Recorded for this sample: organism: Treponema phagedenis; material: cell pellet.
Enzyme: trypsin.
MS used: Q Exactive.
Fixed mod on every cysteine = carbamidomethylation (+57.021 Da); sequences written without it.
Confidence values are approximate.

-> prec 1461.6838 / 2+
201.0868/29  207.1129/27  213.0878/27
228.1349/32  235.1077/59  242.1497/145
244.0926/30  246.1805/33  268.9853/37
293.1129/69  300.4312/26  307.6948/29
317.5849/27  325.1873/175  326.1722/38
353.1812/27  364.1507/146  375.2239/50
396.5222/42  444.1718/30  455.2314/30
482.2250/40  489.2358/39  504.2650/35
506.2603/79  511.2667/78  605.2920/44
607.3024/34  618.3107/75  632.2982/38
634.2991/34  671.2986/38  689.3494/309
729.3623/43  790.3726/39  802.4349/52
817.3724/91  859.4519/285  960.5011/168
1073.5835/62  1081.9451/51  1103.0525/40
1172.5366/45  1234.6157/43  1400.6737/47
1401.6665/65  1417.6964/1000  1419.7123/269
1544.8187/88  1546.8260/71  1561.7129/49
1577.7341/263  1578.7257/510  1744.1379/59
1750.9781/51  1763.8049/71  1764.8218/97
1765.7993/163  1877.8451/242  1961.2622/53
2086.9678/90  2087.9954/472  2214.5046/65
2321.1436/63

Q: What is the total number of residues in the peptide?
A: Its length is 26 residues.

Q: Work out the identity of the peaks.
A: EA internal 201.0868; AY-CO internal 207.1129; IN internal 228.1349; AY internal 235.1077; b3 242.1497; NE internal 244.0926; y2 246.1805; YE internal 293.1129; PIN internal 325.1873; AYE internal 364.1507; y3 375.2239; WCP internal 444.1718; y4 504.2650; PINW internal 511.2667; b6 605.2920; y5 618.3107; PINWC internal 671.2986; y6 689.3494; y7 802.4349; b8-H2O 817.3724; y8 859.4519; y9 960.5011; y10 1073.5835; y13-NH3 1400.6737; y13-NH3 isotope 1401.6665; y13 1417.6964; y14 1577.7341; y15 1763.8049; y15 isotope 1764.8218; y16 1877.8451; y18 2087.9954

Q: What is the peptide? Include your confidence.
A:
- GLAYEAETPINWCPSCLTGLANEEVK - 0.98

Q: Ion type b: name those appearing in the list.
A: b3 and b6.

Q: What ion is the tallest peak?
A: You are looking at y13 at m/z 1417.6964, which corresponds to the last 13 residues (PSCLTGLANEEVK), charge 1+.

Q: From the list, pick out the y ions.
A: y2, y3, y4, y5, y6, y7, y8, y9, y10, y13, y14, y15, y16 and y18.

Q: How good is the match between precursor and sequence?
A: m/z calculated: 1461.6860. Resulting error: -1.5 ppm.